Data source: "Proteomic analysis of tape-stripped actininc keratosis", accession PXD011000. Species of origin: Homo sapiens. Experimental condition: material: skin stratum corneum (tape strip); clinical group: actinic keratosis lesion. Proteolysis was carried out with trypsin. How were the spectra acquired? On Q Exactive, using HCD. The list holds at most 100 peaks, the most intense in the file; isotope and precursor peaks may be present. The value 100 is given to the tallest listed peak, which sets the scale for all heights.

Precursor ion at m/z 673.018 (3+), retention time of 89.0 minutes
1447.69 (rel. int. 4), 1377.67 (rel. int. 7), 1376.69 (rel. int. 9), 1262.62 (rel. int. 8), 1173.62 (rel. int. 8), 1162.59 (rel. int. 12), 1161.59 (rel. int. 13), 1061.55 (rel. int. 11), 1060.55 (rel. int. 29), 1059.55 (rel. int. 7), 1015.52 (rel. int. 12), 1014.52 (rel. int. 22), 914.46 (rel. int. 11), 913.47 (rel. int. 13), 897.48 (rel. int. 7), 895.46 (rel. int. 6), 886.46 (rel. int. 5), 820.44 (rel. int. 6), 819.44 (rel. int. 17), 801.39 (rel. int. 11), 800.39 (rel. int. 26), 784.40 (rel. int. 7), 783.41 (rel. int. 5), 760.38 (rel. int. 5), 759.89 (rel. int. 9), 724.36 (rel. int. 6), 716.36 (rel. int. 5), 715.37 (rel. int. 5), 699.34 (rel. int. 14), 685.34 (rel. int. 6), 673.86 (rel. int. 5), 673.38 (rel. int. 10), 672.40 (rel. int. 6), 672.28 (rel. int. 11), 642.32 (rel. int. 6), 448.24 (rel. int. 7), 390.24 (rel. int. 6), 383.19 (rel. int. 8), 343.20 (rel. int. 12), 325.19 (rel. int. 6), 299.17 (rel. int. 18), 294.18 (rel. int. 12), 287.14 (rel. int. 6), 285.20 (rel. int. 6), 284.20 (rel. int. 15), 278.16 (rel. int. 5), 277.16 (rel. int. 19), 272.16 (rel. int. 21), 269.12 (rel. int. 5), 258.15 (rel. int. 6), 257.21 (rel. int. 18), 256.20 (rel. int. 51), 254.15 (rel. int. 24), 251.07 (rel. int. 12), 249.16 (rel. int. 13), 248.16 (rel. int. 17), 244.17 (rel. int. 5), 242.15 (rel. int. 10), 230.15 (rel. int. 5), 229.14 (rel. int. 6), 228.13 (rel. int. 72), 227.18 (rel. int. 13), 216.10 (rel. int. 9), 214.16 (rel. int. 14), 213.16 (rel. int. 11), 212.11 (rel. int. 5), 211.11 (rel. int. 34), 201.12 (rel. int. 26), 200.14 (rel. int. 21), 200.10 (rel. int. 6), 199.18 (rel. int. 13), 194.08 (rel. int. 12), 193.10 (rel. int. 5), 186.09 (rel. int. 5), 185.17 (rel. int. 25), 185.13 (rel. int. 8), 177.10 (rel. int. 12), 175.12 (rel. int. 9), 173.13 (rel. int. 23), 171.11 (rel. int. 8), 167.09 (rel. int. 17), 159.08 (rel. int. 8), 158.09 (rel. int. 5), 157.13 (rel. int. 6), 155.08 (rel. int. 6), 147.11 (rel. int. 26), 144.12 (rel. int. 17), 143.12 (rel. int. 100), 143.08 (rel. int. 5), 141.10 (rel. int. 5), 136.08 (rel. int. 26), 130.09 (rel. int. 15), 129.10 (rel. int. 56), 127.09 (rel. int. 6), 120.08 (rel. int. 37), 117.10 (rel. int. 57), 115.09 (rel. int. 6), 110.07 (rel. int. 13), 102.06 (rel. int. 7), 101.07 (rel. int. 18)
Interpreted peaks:
- imm. Q, 101.07
- imm. E, 102.06
- imm. H, 110.07
- imm. F, 120.08
- y1-H2O, 129.10
- y1-NH3, 130.09
- y1, 147.11
- a2, 200.14
- b2-NH3, 211.11
- b2, 228.13
- b2 isotope, 229.14
- y2-H2O, 230.15
- y2, 248.16
- internal ASL-H2O, 254.15
- internal QAS-H2O, 269.12
- internal ASL, 272.16
- internal QAS, 287.14
- b3, 299.17
- internal ASLA, 343.20
- y4, 448.24
- y5, 642.32
- y6, 699.34
- y13-H2O 2+, 715.37
- y13 2+, 724.36
- y14 2+, 759.89
- y7, 800.39
- y7 isotope, 801.39
- y17-H2O 2+, 886.46
- y17 2+, 895.46
- y8, 913.47
- y9, 1014.52
- y9 isotope, 1015.52
- y10, 1161.59
- y10 isotope, 1162.59
- y12, 1376.69
Potential peptides:
1. VQASLAANTFTITGH(cam)AETK [0.75]